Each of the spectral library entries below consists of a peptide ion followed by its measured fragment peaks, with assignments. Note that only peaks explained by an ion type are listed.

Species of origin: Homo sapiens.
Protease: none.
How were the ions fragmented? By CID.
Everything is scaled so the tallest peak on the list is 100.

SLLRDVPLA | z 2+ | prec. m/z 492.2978
203.139 14 y2
300.191 59 y3
391.232 35 b7++
438.768 7 b8-H2O++
447.774 66 b8++
670.390 8 y6
684.404 100 b6
783.474 8 y7
Posterior probability: 99%

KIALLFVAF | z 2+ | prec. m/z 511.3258
166.086 18 y1
237.123 26 y2
336.191 8 y3
426.307 22 b4
428.786 22 b8++
483.260 86 y4
539.391 100 b5
596.345 11 y5
686.463 7 b6
785.526 54 b7
856.568 67 b8
Posterior probability: 99%

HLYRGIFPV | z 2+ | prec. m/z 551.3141
215.139 36 y2
223.155 6 a2
233.164 5 internal IF-CO
251.150 24 b2
261.159 7 internal IF
362.207 12 y3
396.202 4 b3-H2O
444.247 25 b7++
492.775 22 b8++
688.412 6 y6
740.421 29 b6
851.477 70 y7
859.492 4 a7
887.488 100 b7
964.559 17 y8
Posterior probability: 99%

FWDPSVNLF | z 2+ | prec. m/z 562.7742
166.086 6 y1
200.139 11 internal NL-CO
228.134 10 internal NL
279.170 9 y2
376.185 4 y3-NH3
393.213 58 y3
449.182 26 b3
475.255 4 y4-NH3
633.268 4 b5
658.359 3 y6-H2O
676.368 26 y6
714.324 8 b6-H2O
732.335 100 b6
846.380 22 b7
942.438 5 b8-NH3
959.462 59 b8
Posterior probability: 99%

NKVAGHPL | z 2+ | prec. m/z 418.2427
198.124 8 b4-H2O++
225.134 10 b2-H2O
226.118 28 b2-NH3
229.154 54 y2
243.145 33 b2
266.124 6 internal AGH
324.202 10 b3-H2O
325.186 7 b3-NH3
342.213 37 b3
361.220 9 y7++
365.192 11 internal VAGH
366.214 9 y3
395.240 7 b4-H2O
413.250 6 b4
423.235 5 y4
494.272 78 y5
590.304 13 b6-NH3
593.340 100 y6
607.331 51 b6
Posterior probability: 99%